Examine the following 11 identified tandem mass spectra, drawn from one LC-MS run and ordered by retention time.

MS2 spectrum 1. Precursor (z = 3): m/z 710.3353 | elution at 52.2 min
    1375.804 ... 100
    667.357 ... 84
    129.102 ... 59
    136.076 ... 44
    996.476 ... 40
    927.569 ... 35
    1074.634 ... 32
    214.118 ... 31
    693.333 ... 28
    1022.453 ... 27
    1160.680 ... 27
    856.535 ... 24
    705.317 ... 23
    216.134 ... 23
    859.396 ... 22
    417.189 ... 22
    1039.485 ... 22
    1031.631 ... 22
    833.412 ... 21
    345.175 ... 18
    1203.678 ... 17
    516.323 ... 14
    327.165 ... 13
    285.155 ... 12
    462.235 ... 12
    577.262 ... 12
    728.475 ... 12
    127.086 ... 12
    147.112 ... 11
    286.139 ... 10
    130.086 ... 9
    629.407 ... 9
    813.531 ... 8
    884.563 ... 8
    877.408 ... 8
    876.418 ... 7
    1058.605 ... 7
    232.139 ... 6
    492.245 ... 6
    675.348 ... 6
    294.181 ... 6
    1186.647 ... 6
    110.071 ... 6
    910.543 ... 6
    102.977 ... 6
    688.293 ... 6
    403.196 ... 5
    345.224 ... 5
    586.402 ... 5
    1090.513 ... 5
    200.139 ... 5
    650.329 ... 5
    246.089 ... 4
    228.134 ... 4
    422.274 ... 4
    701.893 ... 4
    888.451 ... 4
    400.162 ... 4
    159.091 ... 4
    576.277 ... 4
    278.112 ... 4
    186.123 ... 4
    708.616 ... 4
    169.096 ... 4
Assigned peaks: y1 = 147.112, y3 = 462.235, y4 = 577.262, y5 = 705.317, b2 = 214.118, b3 = 285.155, b6 = 675.348, b8 = 877.408, b10 = 1090.513, y1-H2O = 129.102, y1-NH3 = 130.086, y5-NH3 = 688.293, b8-H2O = 859.396, a2 = 186.123, immonium Y = 136.076, immonium W = 159.091
Proposed peptide: VNAYNLSDNVYK(+42.01)QDWEK as its M+1 isotope
Confidence in the match: 90%
Other possibilities: VNAYNLSDNVYK(+42.01)Q(+0.98)DWEK [10%]
Molecular formula: C95H138N24O32
Bonds covered: 9 of 16
Source protein: Nebulin (Neb, A0A571BF58)
Protein positions: 546-562

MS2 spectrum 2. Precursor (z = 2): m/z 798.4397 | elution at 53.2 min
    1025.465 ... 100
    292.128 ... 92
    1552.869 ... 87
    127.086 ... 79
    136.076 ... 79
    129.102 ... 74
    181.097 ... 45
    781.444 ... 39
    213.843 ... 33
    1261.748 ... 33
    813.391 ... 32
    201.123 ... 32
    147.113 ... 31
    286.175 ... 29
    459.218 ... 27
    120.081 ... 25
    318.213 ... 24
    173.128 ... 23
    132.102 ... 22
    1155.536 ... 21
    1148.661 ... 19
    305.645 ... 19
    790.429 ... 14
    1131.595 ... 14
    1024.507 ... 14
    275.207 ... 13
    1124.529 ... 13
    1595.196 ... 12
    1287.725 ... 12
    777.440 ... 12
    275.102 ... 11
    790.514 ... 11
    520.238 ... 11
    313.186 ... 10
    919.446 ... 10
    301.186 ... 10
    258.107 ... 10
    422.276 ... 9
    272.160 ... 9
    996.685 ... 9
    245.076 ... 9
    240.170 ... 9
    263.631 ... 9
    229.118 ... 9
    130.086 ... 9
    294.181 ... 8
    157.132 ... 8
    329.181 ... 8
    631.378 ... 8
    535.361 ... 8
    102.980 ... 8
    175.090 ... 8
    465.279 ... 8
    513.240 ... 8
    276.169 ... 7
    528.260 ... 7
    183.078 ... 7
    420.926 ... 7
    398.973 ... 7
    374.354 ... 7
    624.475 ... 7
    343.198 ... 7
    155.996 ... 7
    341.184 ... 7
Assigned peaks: y1 = 147.113, y2 = 275.207, y3 = 422.276, y4 = 535.361, y7 = 790.514, b2 = 292.128, b4 = 520.238, y1-H2O = 129.102, y1-NH3 = 130.086, b2-NH3 = 275.102, immonium F = 120.081, immonium Y = 136.076
Proposed peptide: YQLDK(+42.01)DGVVLFKK as its M+1 isotope
Confidence in the match: 99%
Molecular formula: C75H119N17O21
Bonds covered: 7 of 12
Source protein: Protein disulfide-isomerase (P4hb, P09103)
Protein positions: 198-210

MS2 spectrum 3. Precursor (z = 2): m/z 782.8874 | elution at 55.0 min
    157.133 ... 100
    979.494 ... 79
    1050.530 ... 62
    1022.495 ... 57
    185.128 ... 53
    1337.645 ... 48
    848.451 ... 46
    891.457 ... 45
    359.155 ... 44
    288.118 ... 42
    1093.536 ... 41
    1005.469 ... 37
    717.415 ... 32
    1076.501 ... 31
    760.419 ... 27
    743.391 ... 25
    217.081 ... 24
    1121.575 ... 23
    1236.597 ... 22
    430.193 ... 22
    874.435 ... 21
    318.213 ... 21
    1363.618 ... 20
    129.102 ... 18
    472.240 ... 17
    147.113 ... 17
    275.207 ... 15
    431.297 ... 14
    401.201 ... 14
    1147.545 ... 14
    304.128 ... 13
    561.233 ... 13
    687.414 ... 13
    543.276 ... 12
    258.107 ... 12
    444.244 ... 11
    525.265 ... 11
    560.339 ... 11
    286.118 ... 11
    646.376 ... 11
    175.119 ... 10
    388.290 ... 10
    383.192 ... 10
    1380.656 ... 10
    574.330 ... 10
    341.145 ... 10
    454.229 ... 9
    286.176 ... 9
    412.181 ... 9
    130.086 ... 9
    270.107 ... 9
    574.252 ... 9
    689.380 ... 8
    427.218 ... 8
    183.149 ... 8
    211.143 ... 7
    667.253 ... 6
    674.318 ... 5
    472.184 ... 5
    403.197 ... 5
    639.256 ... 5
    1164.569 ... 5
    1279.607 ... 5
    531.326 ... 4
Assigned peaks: y1 = 147.113, y2 = 318.213, y3 = 431.297, y4 = 560.339, y5 = 689.380, y6 = 760.419, y7 = 891.457, y8 = 1022.495, y9 = 1093.536, y10 = 1164.569, y11 = 1279.607, y12 = 1380.656, b2 = 185.128, b3 = 286.176, b4 = 401.201, b5 = 472.240, b6 = 543.276, b7 = 674.318, y1-H2O = 129.102, y1-NH3 = 130.086, y6-NH3 = 743.391, y7-NH3 = 874.435, y8-NH3 = 1005.469, y9-NH3 = 1076.501, y10-NH3 = 1147.545, y12-NH3 = 1363.618, b4-H2O = 383.192, b5-H2O = 454.229, b6-H2O = 525.265, a2 = 157.133, a5 = 444.244, int TD = 217.081, int DAA = 258.107, int TDA-H2O = 270.107, int TDA = 288.118, int TDAA = 359.155
Proposed peptide: AITDAAMMAEELK(+43.01)K
Confidence in the match: 90%
Molecular formula: C65H113N17O23S2
Precursor mass error: -2.2 ppm
Bonds covered: 12 of 13

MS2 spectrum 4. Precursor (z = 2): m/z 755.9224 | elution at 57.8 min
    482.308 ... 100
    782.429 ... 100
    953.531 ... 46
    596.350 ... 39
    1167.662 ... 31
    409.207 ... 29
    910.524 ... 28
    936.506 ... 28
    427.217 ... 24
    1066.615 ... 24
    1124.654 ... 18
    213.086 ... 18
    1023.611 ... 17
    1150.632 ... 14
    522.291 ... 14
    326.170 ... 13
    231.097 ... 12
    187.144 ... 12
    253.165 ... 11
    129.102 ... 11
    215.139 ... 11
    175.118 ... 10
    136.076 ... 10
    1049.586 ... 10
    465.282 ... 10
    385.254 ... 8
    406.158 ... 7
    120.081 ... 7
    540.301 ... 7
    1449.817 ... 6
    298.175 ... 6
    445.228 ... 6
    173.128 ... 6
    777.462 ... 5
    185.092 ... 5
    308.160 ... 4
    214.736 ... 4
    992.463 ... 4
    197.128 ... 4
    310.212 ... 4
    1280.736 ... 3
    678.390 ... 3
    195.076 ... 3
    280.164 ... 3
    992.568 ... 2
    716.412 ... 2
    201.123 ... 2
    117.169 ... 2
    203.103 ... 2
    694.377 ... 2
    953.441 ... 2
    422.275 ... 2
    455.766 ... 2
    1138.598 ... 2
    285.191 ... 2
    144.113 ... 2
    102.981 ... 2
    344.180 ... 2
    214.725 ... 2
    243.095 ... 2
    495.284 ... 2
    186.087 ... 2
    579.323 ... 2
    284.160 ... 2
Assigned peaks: y1 = 175.118, y3 = 385.254, y4 = 482.308, y5 = 596.350, y6 = 782.429, y7 = 953.531, y8 = 1066.615, y9 = 1167.662, y10 = 1280.736, b2 = 231.097, b3 = 344.180, b4 = 445.228, y4-NH3 = 465.282, y5-NH3 = 579.323, y7-NH3 = 936.506, y8-NH3 = 1049.586, y9-NH3 = 1150.632, b2-H2O = 213.086, b3-H2O = 326.170, b4-H2O = 427.217, b5-H2O = 540.301, a2 = 203.103, int TI-CO = 187.144, int TI-H2O = 197.128, int TI = 215.139, int LK(+43.01) = 285.191
Proposed peptide: ETITLK(+43.01)WNPPLR
Confidence in the match: 90%
Molecular formula: C69H111N19O19
Precursor mass error: -0.1 ppm
Bonds covered: 9 of 11
Source protein: Titin (Ttn, A2ASS6)
Protein positions: 29658-29669

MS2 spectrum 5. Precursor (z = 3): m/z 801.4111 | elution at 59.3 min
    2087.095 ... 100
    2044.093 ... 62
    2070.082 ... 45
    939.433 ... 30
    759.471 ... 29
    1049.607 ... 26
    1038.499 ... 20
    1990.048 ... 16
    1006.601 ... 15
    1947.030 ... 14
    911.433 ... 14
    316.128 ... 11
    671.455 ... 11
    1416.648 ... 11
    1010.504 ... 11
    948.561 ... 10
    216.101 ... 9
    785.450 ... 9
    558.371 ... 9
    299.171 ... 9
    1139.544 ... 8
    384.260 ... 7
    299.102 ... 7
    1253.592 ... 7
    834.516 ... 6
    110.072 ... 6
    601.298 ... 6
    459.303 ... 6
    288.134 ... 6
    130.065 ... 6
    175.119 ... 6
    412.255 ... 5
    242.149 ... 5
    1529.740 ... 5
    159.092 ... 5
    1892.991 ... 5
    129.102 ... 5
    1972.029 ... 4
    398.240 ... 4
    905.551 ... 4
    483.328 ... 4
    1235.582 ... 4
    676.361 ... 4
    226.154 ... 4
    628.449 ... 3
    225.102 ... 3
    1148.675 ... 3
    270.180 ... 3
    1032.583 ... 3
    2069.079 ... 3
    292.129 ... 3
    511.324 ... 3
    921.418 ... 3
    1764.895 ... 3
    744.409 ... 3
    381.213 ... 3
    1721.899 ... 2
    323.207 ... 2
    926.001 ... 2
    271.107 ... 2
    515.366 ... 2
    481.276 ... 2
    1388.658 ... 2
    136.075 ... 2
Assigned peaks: y1 = 175.119, y3 = 459.303, y4 = 558.371, y5 = 671.455, y6 = 834.516, y7 = 948.561, y8 = 1049.607, y9 = 1148.675, y15 = 1764.895, y16 = 1892.991, y17 = 1990.048, y18 = 2087.095, b2 = 316.128, y8-NH3 = 1032.583, y17-H2O = 1972.029, y18-H2O = 2069.079, y18-NH3 = 2070.082, a2 = 288.134, int PK = 226.154, int PPK = 323.207, int VLK(+43.01) = 384.260, int PPKYD = 601.298, immonium H = 110.072, immonium Y = 136.075, immonium W = 159.092
Proposed peptide: WEPPKYDGGSHVTNYIVLK(+43.01)R
Confidence in the match: 85%
Molecular formula: C110H164N30O31
Precursor mass error: -2.7 ppm
Bonds covered: 12 of 19
Source protein: Titin (Ttn, A2ASS6)
Protein positions: 28380-28399

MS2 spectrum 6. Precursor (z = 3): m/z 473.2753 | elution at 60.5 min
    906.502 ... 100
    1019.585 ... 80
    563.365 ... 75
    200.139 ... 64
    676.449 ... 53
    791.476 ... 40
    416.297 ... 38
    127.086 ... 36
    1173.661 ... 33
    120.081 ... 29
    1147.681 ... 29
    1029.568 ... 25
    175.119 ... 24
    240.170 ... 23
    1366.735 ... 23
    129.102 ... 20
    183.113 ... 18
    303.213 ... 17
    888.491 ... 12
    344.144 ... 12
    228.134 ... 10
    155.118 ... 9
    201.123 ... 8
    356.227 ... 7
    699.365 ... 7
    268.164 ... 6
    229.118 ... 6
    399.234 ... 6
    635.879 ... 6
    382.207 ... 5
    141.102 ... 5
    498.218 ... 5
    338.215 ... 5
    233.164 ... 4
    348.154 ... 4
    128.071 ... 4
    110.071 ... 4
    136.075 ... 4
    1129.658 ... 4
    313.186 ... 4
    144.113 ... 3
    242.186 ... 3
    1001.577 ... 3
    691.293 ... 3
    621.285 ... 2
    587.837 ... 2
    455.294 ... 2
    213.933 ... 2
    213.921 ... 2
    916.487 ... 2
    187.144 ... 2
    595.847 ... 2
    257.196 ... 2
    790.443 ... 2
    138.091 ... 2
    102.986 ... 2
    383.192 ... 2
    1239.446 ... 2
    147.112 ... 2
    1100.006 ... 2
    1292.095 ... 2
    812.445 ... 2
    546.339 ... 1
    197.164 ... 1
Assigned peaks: y1 = 175.119, y2 = 303.213, y3 = 416.297, y4 = 563.365, y5 = 676.449, y6 = 791.476, y7 = 906.502, y8 = 1019.585, b2 = 228.134, y4-NH3 = 546.339, y7-H2O = 888.491, y8-H2O = 1001.577, a2 = 200.139, int LD-CO = 201.123, int LD = 229.118, int LK = 242.186, int LDD = 344.144, immonium F = 120.081
Proposed peptide: NLK(+42.01)LDDLFLKR as its M+1 isotope
Confidence in the match: 85%
Other possibilities: N(+0.98)LK(+42.01)LDDLFLKR [10%]
Molecular formula: C65H109N17O18
Bonds covered: 9 of 10
Source protein: Leucine-rich PPR motif-containing protein, mitochondrial (Lrpprc, Q6PB66)
Protein positions: 1346-1356

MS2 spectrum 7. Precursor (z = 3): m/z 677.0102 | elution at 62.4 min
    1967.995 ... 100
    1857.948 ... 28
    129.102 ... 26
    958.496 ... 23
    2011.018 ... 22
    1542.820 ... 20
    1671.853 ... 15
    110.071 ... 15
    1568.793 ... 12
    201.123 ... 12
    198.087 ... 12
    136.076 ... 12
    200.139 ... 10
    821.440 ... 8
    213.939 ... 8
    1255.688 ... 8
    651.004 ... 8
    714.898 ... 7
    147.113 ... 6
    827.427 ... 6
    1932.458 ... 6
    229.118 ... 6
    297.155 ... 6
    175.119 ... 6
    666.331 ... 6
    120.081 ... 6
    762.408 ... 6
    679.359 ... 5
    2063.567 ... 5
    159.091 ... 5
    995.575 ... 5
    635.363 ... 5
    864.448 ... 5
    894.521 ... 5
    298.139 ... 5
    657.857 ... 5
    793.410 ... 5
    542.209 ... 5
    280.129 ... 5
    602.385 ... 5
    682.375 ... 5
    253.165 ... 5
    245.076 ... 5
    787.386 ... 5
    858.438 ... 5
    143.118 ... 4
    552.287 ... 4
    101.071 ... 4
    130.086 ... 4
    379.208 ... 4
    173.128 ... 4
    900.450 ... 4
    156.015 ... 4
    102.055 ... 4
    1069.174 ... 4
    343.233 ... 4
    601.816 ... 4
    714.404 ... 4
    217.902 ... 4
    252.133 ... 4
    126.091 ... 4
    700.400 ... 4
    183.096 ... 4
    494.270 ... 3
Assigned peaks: y1 = 175.119, y3 = 379.208, y5 = 635.363, y6 = 821.440, y7 = 958.496, b2-H2O = 198.087, b3-H2O = 297.155, b3-NH3 = 298.139, b5-NH3 = 542.209, a1 = 101.071, immonium E = 102.055, immonium H = 110.071, immonium F = 120.081, immonium K(ac)-NH3 = 126.091, immonium K(ac) = 143.118, immonium W = 159.091
Proposed peptide: QSVEDILK(+42.01)DHWQKFGR as its M+1 isotope
Confidence in the match: 90%
Molecular formula: C91H138N26O27
Bonds covered: 5 of 15
Source protein: Phosphoglucomutase-1 (Pgm1, Q9D0F9)
Protein positions: 407-422

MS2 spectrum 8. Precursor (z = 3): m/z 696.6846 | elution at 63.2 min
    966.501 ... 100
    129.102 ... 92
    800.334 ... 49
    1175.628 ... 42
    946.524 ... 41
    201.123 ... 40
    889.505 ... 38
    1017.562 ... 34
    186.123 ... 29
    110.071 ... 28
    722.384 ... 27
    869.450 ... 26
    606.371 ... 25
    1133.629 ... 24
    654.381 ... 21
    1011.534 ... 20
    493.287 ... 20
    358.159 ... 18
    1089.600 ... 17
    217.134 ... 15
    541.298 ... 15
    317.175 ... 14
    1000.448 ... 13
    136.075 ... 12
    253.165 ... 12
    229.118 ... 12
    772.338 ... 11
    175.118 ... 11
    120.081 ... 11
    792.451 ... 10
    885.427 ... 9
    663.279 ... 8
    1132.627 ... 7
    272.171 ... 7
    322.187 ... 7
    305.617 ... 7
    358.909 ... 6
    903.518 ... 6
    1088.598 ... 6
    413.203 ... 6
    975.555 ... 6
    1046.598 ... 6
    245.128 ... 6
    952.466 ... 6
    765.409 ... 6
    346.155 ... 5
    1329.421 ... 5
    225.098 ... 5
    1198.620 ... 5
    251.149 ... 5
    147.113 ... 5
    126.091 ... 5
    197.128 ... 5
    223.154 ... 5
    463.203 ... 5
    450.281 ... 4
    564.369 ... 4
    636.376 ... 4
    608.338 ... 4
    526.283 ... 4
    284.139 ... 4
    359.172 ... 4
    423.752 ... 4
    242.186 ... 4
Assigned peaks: y1 = 175.118, y2 = 322.187, y3 = 493.287, y4 = 606.371, y5 = 792.451, y6 = 889.505, y7 = 946.524, y8 = 1017.562, y9 = 1088.598, y10 = 1175.628, b2 = 186.123, b3 = 346.155, b6 = 663.279, b7 = 800.334, b9 = 1000.448, a7 = 772.338, immonium H = 110.071, immonium F = 120.081
Proposed peptide: GKC(+57.02)TTDHISAAGPWLK(+43.01)FR
Confidence in the match: 90%
Molecular formula: C92H142N28O26S
Precursor mass error: -2.4 ppm
Bonds covered: 14 of 17
Source protein: Aconitate hydratase, mitochondrial (Aco2, Q99KI0)
Protein positions: 590-607

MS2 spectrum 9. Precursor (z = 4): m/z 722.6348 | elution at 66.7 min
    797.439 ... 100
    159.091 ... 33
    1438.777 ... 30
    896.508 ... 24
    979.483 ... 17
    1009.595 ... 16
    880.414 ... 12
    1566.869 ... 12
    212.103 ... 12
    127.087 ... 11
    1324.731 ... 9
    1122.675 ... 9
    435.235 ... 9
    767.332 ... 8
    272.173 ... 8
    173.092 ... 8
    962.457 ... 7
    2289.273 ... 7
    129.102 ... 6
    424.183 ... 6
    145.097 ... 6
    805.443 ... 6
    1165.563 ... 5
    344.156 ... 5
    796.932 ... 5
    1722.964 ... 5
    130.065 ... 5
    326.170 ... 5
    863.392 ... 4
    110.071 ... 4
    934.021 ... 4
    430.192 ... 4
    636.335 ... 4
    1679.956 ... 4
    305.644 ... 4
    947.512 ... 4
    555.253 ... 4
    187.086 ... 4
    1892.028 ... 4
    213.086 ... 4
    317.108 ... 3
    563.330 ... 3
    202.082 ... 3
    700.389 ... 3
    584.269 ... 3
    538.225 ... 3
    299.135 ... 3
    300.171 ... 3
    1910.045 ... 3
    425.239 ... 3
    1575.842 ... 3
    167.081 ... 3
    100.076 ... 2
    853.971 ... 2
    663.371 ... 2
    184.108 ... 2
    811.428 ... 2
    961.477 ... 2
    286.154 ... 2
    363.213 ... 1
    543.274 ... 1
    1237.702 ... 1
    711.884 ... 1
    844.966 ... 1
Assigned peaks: y2 = 272.173, y3 = 435.235, y4 = 563.330, y5 = 700.389, y6 = 797.439, y7 = 896.508, y8 = 1009.595, y9 = 1122.675, y10 = 1237.702, y11 = 1324.731, y12 = 1438.777, b2 = 173.092, b4 = 344.156, b6 = 555.253, b8 = 767.332, b9 = 880.414, b10 = 979.483, b11 = 1165.563, b3-H2O = 212.103, b5-NH3 = 424.183, b6-NH3 = 538.225, b9-NH3 = 863.392, b10-H2O = 961.477, b10-NH3 = 962.457, a2 = 145.097, int NS = 202.082, int PD = 213.086, int VW = 286.154, int WL = 300.171, int NSD = 317.108, int PDI = 326.170, int PHK = 363.213, int PDIV = 425.239, int NSDI = 430.192, int PNPDIV = 636.335, immonium H = 110.071, immonium W = 159.091
Proposed peptide: ATGNPNPDIVWLK(+42.01)NSDIIVPHKYPR as its M+1 isotope
Confidence in the match: 85%
Other possibilities: ATGNPNPDIVWLK(+42.01)N(+0.98)SDIIVPHKYPR [15%]
Molecular formula: C132H204N36O37
Bonds covered: 18 of 24
Source protein: Titin (Ttn, A2ASS6)
Protein positions: 1585-1609

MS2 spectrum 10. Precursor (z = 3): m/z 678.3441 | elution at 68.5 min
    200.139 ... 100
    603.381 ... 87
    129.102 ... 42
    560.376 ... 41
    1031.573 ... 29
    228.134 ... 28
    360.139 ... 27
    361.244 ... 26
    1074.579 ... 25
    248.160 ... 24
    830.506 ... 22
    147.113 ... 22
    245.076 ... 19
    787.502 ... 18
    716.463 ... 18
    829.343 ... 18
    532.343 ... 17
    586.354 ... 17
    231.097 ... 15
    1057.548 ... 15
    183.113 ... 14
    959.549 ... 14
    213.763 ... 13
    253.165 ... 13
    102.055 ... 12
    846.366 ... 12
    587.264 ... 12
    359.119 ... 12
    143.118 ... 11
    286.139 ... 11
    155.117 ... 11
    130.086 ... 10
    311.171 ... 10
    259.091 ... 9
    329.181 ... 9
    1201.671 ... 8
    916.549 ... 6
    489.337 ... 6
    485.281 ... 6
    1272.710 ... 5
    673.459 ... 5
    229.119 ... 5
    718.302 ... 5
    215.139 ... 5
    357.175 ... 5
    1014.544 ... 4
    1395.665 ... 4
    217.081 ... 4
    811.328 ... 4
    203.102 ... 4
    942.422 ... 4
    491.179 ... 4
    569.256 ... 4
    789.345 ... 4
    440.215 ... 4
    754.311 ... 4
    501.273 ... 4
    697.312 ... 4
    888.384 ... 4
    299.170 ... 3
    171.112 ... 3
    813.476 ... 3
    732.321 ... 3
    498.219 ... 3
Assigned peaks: y1 = 147.113, y2 = 248.160, y3 = 361.244, y4 = 532.343, y5 = 603.381, y6 = 716.463, y7 = 830.506, y8 = 959.549, y9 = 1074.579, b2 = 228.134, b3 = 329.181, b5 = 587.264, b6 = 718.302, b7 = 789.345, b8 = 846.366, y1-H2O = 129.102, y1-NH3 = 130.086, y5-NH3 = 586.354, y7-NH3 = 813.476, y9-NH3 = 1057.548, b3-H2O = 311.171, b4-H2O = 440.215, b5-H2O = 569.256, b8-NH3 = 829.343, b9-NH3 = 942.422, a2 = 200.139, int GL-CO = 143.118, int GL = 171.112, int TE-CO = 203.102, int LT = 215.139, int DE-CO = 217.081, int LD = 229.119, int TE = 231.097, int DE = 245.076, int EE = 259.091, int GLD = 286.139, int NIA = 299.170, int ENI = 357.175, int DEN = 359.119, int TEE = 360.139, int TEEM = 491.179, immonium E = 102.055
Proposed peptide: NLTEEMAGLDENIAK(+43.01)LTK
Confidence in the match: 90%
Molecular formula: C85H145N23O32S
Precursor mass error: -2.1 ppm
Bonds covered: 15 of 17

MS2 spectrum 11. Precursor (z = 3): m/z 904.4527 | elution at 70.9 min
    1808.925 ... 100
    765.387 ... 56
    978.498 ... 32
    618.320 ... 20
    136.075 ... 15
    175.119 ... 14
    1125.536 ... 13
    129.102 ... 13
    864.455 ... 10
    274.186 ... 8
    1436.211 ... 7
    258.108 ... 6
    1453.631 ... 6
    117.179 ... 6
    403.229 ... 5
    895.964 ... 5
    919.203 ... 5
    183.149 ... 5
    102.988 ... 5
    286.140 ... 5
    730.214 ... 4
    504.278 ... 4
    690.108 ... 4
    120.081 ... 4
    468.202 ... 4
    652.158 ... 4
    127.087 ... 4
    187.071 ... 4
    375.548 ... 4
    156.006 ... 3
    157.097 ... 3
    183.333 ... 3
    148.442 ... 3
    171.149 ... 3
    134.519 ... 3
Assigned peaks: y1 = 175.119, y2 = 274.186, y3 = 403.229, y4 = 504.278, y5 = 618.320, y6 = 765.387, y7 = 864.455, y8 = 978.498, y9 = 1125.536, b2 = 157.097, b3 = 286.140, a2 = 129.102, int GE = 187.071, int GEA = 258.108, immonium F = 120.081
Proposed peptide: VGEATETALTTLVEK(+42.01)M(+15.99)NVFNTEVR as its M+1 isotope
Confidence in the match: 90%
Molecular formula: C116H192N30O42S
Bonds covered: 11 of 23
Source protein: Sarcoplasmic/endoplasmic reticulum calcium ATPase 1 (Atp2a1, Q8R429)
Protein positions: 437-460

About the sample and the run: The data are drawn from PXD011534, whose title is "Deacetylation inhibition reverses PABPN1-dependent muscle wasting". The biological source of the sample is Mus musculus. The study asks how reduced PABPN1 levels cause muscle wasting by comparing proteome and acetylome of mouse muscles expressing shRNA against PABPN1 with control muscles. Acetylated peptides were enriched with anti-acetyl-lysine beads and analysed alongside total proteomes. Experimental condition: genotype: PABPN1 knockdown (shRNA); extract: acetyl-lysine peptide enrichment. Proteins were subjected to digestion with trypsin. Run on Q Exactive.